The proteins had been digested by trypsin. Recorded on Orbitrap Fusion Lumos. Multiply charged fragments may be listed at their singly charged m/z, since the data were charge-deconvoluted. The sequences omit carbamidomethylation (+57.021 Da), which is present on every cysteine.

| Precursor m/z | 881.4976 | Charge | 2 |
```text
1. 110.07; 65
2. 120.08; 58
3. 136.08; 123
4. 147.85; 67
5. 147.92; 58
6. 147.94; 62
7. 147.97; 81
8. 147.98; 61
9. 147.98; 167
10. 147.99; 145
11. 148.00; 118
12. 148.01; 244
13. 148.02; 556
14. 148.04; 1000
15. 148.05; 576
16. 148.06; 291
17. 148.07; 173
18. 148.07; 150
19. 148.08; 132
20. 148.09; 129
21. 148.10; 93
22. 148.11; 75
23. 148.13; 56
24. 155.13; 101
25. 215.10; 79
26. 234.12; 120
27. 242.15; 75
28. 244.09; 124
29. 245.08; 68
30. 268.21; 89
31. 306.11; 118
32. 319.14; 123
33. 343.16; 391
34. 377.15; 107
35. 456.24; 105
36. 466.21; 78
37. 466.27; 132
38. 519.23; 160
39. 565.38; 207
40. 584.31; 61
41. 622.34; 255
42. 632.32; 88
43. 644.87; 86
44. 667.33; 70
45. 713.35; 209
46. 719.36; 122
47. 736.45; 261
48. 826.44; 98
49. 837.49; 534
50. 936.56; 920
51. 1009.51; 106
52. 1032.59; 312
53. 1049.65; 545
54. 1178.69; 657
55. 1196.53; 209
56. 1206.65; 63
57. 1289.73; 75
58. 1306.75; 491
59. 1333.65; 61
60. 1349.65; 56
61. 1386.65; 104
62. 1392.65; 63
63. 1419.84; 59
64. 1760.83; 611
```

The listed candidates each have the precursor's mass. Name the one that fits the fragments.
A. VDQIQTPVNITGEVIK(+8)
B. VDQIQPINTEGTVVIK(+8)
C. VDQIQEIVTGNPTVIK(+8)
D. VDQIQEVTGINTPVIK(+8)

Answer: C

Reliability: 99%
Fragment matches: {"y1": 155.13, "b2": 215.10, "internal-QI": 242.15, "internal-DQ": 244.09, "y2": 268.21, "b3": 343.16, "b4": 456.24, "y5": 565.38, "b5": 584.31, "y12-H2O²⁺": 644.87, "b6": 713.35, "y7": 736.45, "b7": 826.44, "y8": 837.49, "y9": 936.56, "b9-NH3": 1009.51, "y10": 1049.65, "y11": 1178.69, "y12-NH3": 1289.73, "y12": 1306.75, "y13": 1419.84}